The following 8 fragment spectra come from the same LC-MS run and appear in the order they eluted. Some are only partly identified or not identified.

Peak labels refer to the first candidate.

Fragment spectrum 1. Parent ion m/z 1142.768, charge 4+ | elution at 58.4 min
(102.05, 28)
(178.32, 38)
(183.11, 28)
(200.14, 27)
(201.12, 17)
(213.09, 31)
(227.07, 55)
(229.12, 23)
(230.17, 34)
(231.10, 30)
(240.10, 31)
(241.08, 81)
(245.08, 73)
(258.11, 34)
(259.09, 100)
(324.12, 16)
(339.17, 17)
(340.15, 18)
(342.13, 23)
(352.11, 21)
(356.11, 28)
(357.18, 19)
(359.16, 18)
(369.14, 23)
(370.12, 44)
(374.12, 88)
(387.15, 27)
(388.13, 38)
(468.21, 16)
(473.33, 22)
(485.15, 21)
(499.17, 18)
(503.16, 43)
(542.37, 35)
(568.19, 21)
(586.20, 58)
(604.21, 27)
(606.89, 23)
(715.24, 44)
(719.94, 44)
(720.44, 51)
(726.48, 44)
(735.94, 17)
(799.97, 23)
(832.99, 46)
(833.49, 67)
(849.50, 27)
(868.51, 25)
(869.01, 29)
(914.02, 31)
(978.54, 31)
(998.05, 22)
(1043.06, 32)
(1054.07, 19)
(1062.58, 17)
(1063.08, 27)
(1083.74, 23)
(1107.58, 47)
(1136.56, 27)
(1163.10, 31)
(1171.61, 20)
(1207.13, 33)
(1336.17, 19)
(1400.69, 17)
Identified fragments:
473.33 → y2 +PK(tmt)
726.48 → y4 +PR
1083.74 → y5 +K(tmt)
542.37 → y5(2+)
606.89 → y6(2+) +E
719.94 → y8(2+) +PE
832.99 → y10(2+) +PE
868.51 → y11(2+) +A
102.05 → imm(E)
230.17 → whole tag
720.44 → y8(2+) iso1
833.49 → y10(2+) iso1
869.01 → y11(2+) iso1
Putative IDs:
1) (tmt)-M(ox)S(ph)DEETEQVEEEAQEEEVQEEAPEPEEK(tmt)PRPK(tmt) | 55%
2) (tmt)-M(ox)SDEET(ph)EQVEEEAQEEEVQEEAPEPEEK(tmt)PRPK(tmt) | 5%
These differ only in where the modification sits.

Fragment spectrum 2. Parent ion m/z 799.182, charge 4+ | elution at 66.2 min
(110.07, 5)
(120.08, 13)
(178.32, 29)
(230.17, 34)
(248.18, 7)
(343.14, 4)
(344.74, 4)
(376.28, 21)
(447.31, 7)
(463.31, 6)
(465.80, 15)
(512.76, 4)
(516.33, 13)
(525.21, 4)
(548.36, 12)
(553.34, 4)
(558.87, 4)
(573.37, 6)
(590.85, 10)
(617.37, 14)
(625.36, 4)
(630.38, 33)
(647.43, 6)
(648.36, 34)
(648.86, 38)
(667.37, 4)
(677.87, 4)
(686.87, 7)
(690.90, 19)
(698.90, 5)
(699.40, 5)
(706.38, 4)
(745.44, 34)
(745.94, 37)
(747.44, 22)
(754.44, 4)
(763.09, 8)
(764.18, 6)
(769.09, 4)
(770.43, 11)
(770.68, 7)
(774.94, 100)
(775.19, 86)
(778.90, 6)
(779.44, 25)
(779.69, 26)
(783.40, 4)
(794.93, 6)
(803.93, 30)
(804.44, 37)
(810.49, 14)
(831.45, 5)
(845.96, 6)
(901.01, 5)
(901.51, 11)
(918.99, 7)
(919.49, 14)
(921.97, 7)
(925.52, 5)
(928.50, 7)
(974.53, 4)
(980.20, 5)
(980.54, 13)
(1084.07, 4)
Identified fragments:
376.28 → y1 +K(tmt)
447.31 → y2 +A
548.36 → y3 +T
647.43 → y4 +V
810.49 → y5 +Y
925.52 → y6 +D
590.85 → y8(2+) +RV
648.36 → y9(2+) +D
803.93 → y12(2+) +PVD
344.74 → b2(2+) +(tmt)-TK(tmt)
465.80 → b4(2+) +IE
516.33 → b5(2+) +T
630.38 → b7(2+) +LN(deam)
918.99 → y14-H3PO4(2+)
745.44 → b9-H3PO4(2+)
901.01 → b12-H3PO4(2+)
794.93 → p-NH3(4+)
525.21 → int. FT(ph)PV
120.08 → imm(F)
230.17 → whole tag
648.86 → y9(2+) iso1
745.94 → b9-H3PO4(2+) iso1
804.44 → y12(2+) iso1
919.49 → y14-H3PO4(2+) iso1
Putative IDs:
1) (tmt)-TK(tmt)IETLN(deam)FT(ph)PVDDRVDYVTAK(tmt) | 90%
Organism: Mus musculus

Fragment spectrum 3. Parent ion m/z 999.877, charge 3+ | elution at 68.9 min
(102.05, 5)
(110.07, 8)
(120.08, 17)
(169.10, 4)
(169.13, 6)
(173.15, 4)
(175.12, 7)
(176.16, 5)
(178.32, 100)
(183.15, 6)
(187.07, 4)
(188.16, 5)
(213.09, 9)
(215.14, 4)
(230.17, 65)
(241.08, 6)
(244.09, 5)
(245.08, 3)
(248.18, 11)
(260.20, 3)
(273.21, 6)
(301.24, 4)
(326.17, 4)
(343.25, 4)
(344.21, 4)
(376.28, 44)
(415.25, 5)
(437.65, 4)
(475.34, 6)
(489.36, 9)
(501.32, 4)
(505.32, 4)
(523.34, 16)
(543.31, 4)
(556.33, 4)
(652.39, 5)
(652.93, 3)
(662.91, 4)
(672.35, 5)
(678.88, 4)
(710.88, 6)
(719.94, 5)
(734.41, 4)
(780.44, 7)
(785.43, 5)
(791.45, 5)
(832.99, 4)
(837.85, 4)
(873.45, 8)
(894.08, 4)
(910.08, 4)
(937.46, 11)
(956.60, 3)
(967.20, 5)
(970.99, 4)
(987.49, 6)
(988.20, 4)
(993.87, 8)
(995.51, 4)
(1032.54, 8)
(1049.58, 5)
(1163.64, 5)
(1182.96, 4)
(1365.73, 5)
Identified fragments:
376.28 → y1 +K(tmt)
489.36 → y2 +L
1049.58 → y6
1163.64 → y15(2+)
344.21 → b1 +(tmt)-N
415.25 → b2 +A
543.31 → b3 +Q
672.35 → b4 +E
785.43 → b5 +I
1032.54 → b14(2+)
993.87 → p-H2O(3+)
102.05 → imm(E)
230.17 → whole tag
Putative IDs:
1) (tmt)-NAQEILSDNVYK(tmt)DDLNW(diox)LK(tmt) | 85%
Organism: Mus musculus

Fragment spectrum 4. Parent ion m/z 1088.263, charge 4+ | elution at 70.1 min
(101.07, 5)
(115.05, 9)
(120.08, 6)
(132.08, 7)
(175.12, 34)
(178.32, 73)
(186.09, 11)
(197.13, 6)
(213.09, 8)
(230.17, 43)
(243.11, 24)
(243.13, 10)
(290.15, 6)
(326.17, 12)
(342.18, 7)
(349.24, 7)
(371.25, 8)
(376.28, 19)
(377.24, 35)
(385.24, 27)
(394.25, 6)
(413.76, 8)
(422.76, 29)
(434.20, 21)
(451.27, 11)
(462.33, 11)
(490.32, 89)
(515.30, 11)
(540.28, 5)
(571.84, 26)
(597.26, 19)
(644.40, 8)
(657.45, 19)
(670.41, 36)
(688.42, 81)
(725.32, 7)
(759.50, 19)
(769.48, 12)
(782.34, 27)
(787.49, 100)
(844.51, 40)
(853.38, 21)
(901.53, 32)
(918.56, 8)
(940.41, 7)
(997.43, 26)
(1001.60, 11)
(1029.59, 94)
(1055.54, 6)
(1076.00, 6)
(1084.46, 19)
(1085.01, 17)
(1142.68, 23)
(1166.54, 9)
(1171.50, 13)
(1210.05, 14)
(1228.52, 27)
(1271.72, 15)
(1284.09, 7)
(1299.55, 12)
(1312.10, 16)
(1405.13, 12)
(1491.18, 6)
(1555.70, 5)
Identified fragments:
175.12 → y1 +R
290.15 → y2 +D
434.20 → y4 +GS
597.26 → y5 +Y
725.32 → y6 +Q
782.34 → y7 +G
853.38 → y8 +A
940.41 → y9 +S
997.43 → y10 +G
1084.46 → y11 +S
1171.50 → y12 +S
1228.52 → y13 +G
1299.55 → y14 +A
377.24 → b1 +(tmt)-F
490.32 → b2 +L
688.42 → b4 +PT
787.49 → b5 +V
844.51 → b6 +G
901.53 → b7 +G
1029.59 → b8 +Q
1142.68 → b9 +L
1271.72 → b10 +E
1085.01 → y22-H3PO4(2+)
1166.54 → y23-H3PO4(2+)
1210.05 → y24-H3PO4(2+)
1312.10 → y26-H3PO4(2+)
1405.13 → y28-H3PO4(2+)
1491.18 → y30-H3PO4(2+)
1555.70 → y31-H3PO4(2+)
670.41 → b4-H2O
769.48 → b5-H2O
349.24 → a1
462.33 → a2
759.50 → a5
1001.60 → a8
115.05 → int. GG
186.09 → int. GQ
243.11 → int. GGQ
243.13 → int. LE
342.18 → int. VGGQ
540.28 → int. PTVGGQ
101.07 → imm(Q)
120.08 → imm(F)
230.17 → whole tag
Putative IDs:
1) (tmt)-FLPTVGGQLETAGQ(deam)GFSYGK(tmt)GS(ph)SGGQAGSSGSAGQYGSDR | 45%
2) (tmt)-FLPTVGGQLETAGQGFSYGK(tmt)GSS(ph)GGQAGSSGSAGQYGSDR with an M+1 precursor | 20%
3) (tmt)-FLPTVGGQLETAGQGFSYGK(tmt)GS(ph)SGGQAGSSGSAGQYGSDR with an M+1 precursor | 20%
Organism: Mus musculus

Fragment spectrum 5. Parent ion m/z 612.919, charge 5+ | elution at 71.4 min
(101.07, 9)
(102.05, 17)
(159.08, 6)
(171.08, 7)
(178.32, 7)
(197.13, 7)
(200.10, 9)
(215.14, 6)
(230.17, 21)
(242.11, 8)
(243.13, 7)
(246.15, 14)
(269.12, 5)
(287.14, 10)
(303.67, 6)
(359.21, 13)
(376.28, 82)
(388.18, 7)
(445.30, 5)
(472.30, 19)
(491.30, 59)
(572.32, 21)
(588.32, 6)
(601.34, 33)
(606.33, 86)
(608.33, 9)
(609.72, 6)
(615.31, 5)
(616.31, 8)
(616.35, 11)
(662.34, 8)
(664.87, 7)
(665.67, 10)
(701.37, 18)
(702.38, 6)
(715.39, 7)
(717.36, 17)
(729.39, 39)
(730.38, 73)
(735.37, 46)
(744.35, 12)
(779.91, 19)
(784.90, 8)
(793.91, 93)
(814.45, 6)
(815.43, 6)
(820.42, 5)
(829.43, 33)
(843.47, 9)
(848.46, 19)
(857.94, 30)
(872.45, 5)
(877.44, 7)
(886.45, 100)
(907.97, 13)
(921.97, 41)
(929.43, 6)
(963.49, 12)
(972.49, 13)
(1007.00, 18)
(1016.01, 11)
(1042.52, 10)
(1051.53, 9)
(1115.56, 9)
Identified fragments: no ion series assigned
Putative IDs: unknown

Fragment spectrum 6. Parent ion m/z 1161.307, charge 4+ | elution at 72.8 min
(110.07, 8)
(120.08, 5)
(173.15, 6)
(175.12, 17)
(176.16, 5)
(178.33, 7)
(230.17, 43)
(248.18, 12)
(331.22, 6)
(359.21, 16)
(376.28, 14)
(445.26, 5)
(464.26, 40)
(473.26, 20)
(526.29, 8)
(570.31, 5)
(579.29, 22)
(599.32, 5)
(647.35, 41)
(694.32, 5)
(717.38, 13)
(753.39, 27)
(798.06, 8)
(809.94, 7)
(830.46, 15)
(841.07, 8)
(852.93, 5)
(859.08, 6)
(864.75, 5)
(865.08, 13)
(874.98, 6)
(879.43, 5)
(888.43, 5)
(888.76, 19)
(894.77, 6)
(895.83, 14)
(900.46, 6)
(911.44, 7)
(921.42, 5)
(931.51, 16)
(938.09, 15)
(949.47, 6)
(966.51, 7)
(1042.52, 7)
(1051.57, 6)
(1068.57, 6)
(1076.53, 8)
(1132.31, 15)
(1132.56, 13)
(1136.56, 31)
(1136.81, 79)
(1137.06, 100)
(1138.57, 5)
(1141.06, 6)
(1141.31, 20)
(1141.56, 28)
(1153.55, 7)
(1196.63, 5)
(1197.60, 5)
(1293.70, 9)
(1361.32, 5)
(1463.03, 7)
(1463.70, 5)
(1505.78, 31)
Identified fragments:
175.12 → y1 +R
464.26 → y4 +FAA
579.29 → y5 +D
694.32 → y6 +D
1051.57 → y7 +K(tmt)
526.29 → y7(2+)
1293.70 → y9 +LE
647.35 → y9(2+)
1505.78 → y11 +PD
753.39 → y11(2+)
809.94 → y12(2+) +L
1076.53 → y17(2+)
359.21 → b1 +(tmt)-E
473.26 → b2 +N
570.31 → b3 +P
717.38 → b4 +F
830.46 → b5 +L
931.51 → b6 +T
1068.57 → b7 +H
1196.63 → b8 +Q
966.51 → b13-H3PO4(2+)
331.22 → a1
445.26 → a2
1136.56 → p-H3PO4(4+)
110.07 → imm(H)
120.08 → imm(F)
230.17 → whole tag
1136.81 → p-H3PO4(4+) iso1
1137.06 → p-H3PO4(4+) iso2
Putative IDs:
1) (tmt)-ENPFLTHQHGK(tmt)DS(ph)ESEDEAAC(mmts)LLPDLEK(tmt)DDFAAR with an M+1 precursor | 75%
2) (tmt)-ENPFLTHQHGK(tmt)DSES(ph)EDEAAC(mmts)LLPDLEK(tmt)DDFAAR with an M+1 precursor | 20%
These differ only in where the modification sits.
Organism: Mus musculus

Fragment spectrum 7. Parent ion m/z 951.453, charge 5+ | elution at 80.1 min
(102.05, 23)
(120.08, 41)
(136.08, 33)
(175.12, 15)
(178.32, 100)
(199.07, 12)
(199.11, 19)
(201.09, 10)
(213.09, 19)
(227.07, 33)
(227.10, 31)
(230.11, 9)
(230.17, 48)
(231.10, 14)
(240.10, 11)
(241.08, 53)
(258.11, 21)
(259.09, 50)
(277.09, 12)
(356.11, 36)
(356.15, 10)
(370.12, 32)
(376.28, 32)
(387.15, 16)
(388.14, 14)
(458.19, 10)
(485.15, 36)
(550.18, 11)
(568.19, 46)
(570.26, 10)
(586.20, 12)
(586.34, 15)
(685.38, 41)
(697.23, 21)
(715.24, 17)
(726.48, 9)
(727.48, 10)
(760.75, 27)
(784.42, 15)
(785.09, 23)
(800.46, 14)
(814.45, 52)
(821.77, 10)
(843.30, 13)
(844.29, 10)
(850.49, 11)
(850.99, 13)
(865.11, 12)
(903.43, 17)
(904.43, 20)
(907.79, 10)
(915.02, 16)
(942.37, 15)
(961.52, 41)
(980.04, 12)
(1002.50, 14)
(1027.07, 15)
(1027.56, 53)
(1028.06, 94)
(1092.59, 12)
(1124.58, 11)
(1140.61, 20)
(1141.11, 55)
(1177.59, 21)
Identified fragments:
175.12 → y1 +R
570.26 → y4 +EEH
903.43 → y7 +SFV
1002.50 → y8 +V
586.34 → b3 +(tmt)-LNE
814.45 → b5 +ID
961.52 → b6 +F
102.05 → imm(E)
120.08 → imm(F)
136.08 → imm(Y)
230.17 → whole tag
904.43 → y7 iso1
Putative IDs:
1) (tmt)-LNEIDFY(ph)EAFMEEPMTIPDK(tmt)PNSEEEIVSFVEEHR with an M+1 precursor | 40%
2) (tmt)-LNEIDFYEAFMEEPMTIPDK(tmt)PNS(ph)EEEIVSFVEEHR with an M+1 precursor | 10%
3) (tmt)-LNEIDFYEAFMEEPMT(ph)IPDK(tmt)PNSEEEIVSFVEEHR with an M+1 precursor | 5%
These differ only in where the modification sits.

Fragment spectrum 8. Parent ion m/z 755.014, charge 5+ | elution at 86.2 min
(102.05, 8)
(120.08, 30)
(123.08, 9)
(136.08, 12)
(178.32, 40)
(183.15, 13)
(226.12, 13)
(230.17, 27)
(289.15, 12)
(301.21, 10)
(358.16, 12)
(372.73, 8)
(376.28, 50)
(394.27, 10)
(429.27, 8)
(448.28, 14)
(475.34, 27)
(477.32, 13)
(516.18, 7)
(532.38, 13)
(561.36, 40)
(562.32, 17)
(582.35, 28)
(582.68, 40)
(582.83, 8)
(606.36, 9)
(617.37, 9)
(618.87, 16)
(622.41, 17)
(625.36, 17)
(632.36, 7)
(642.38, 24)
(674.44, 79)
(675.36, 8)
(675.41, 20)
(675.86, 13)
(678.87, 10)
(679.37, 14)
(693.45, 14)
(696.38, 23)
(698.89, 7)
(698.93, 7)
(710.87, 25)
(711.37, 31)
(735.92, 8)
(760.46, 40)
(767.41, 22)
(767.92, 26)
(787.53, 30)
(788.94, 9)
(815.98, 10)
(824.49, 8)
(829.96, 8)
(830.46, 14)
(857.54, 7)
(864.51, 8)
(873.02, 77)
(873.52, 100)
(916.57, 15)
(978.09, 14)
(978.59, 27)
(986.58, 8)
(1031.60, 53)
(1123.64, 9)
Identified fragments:
376.28 → y1 +K(tmt)
532.38 → y2 +R
372.73 → y4(2+) +PD
857.54 → y5 +L
429.27 → y5(2+)
986.58 → y6 +E
1123.64 → y7 +H
562.32 → y7(2+)
618.87 → y8(2+) +L
675.41 → y9(2+) +L
760.46 → y11(2+) +GL
824.49 → y12(2+) +Q
873.02 → y13(2+) +P
582.35 → y13(3+)
978.09 → y15(2+) +PL
301.21 → b1 +(tmt)-A
448.28 → b2 +F
561.36 → b3 +L
674.44 → b4 +L
787.53 → b5 +I
916.57 → b6 +E
1031.60 → b7 +D
815.98 → y12-NH3(2+)
864.51 → y13-NH3(2+)
226.12 → int. PQ
358.16 → int. IED
606.36 → int. PLPQGL
102.05 → imm(E)
120.08 → imm(F)
230.17 → whole tag
582.68 → y13(3+) iso1
873.52 → y13(2+) iso1
978.59 → y15(2+) iso1
Putative IDs:
1) (tmt)-AFLLIEDLTGSC(mmts)FEPLPQGLLLHELPDRK(tmt) with an M+2 precursor | 99%
Organism: Mus musculus

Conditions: Sample from Mus musculus. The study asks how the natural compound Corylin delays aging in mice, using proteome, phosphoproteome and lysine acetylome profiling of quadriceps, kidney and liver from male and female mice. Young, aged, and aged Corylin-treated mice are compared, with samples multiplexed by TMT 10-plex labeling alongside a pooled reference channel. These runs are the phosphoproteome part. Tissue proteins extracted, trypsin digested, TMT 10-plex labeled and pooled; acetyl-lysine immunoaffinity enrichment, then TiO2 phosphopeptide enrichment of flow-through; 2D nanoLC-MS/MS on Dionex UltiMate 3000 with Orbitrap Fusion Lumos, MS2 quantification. The peptides come from proteins digested with trypsin. The instrument was Orbitrap Fusion Lumos.